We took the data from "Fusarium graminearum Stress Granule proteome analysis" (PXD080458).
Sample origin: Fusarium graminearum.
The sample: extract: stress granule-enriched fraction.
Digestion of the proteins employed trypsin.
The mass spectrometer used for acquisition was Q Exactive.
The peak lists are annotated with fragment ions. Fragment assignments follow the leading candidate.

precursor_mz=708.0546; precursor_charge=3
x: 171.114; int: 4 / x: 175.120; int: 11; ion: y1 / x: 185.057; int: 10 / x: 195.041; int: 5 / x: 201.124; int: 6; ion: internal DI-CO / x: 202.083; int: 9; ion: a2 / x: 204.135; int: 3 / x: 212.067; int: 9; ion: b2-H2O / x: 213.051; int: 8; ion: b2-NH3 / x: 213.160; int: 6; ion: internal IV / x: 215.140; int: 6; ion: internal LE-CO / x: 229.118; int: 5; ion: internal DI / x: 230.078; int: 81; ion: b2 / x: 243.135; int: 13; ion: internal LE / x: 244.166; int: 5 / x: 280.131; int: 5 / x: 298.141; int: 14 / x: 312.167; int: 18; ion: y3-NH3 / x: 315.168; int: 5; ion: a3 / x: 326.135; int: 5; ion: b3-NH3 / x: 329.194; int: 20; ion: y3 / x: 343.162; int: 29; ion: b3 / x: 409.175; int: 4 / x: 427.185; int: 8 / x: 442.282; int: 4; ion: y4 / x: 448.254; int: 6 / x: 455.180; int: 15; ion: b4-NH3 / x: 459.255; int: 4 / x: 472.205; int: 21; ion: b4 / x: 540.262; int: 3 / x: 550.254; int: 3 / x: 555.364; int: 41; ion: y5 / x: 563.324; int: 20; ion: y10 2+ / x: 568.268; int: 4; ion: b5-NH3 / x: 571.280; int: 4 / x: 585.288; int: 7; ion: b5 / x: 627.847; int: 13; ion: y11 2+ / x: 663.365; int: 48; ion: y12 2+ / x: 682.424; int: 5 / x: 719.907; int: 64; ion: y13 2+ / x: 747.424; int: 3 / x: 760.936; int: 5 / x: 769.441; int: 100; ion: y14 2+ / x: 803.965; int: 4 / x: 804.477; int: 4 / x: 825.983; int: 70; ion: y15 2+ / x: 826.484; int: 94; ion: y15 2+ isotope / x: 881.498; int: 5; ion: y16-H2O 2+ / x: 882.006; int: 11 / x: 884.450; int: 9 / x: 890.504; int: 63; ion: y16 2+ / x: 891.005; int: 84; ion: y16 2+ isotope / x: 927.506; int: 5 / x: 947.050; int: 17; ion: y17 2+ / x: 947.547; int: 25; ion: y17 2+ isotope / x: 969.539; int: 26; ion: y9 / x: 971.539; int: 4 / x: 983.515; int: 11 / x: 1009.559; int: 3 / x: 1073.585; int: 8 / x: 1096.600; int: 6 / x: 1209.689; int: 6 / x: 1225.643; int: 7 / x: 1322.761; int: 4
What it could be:
1. DNLEIVLAERPTTDIIPGR 0.99
Monoisotopic mass: 2121.1430 Da; Error: -0.5 ppm; Intensity explained: 85%; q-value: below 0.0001; Protein match: Dehydrogenase FUB6 (FUG_LOCUS562310, A0A4U9F384); Taxon: Gibberella zeae